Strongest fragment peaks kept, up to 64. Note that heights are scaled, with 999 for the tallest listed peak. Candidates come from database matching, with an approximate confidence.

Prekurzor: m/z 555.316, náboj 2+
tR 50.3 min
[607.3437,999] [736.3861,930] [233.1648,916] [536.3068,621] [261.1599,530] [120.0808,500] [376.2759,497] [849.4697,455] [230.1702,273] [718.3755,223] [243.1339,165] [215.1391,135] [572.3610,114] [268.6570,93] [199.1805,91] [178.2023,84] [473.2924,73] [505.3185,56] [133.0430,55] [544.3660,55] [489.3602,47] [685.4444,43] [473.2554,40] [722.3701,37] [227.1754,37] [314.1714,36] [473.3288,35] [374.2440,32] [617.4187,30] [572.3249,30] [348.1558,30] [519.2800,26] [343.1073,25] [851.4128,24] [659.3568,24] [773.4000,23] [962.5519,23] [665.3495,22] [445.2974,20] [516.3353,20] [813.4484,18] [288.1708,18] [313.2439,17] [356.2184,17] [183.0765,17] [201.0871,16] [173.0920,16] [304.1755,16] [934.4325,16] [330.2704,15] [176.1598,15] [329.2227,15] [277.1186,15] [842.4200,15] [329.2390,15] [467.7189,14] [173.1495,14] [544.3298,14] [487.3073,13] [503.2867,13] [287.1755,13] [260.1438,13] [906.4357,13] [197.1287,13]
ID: FLIEAC(+57.02)K(+229.16) 98%
Elemental formula: C48[13C]4H85N10[15N]O13S
Calculated monoisotopic mass: 1108.6154 Da
Explained intensity: 85%
Bond coverage: 6 of 6
Precursor neutral mass: 1108.617 Da
Identified fragments:
m/z 120.0808: imm(F)
m/z 133.0430: imm(C(cam))
m/z 173.0920: int. EA-CO
m/z 183.0765: int. EA-H2O
m/z 199.1805: int. LI-CO
m/z 201.0871: int. EA
m/z 215.1391: int. IE-CO
m/z 227.1754: int. LI
m/z 230.1702: cleaved tag
m/z 233.1648: a2
m/z 243.1339: int. IE
m/z 261.1599: b2
m/z 314.1714: int. IEA
m/z 356.2184: int. LIE
m/z 374.2440: b3
m/z 376.2759: y1
m/z 503.2867: b4
m/z 519.2800: y2-NH3
m/z 536.3068: y2
m/z 607.3437: y3
m/z 718.3755: y4-H2O
m/z 736.3861: y4
m/z 849.4697: y5
m/z 962.5519: y6

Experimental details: Material from Mus musculus was analysed. Recorded for this sample: run type: fraction series; material: liver; genotype: Hlcs floxed; time: 24 h fasted; tmt mix: eGFP-injected control and iCre-injected Hlcs liver knockout; fraction: 3. The digestion used trypsin. Instrument used: Orbitrap Fusion Lumos. Fragmentation used: HCD.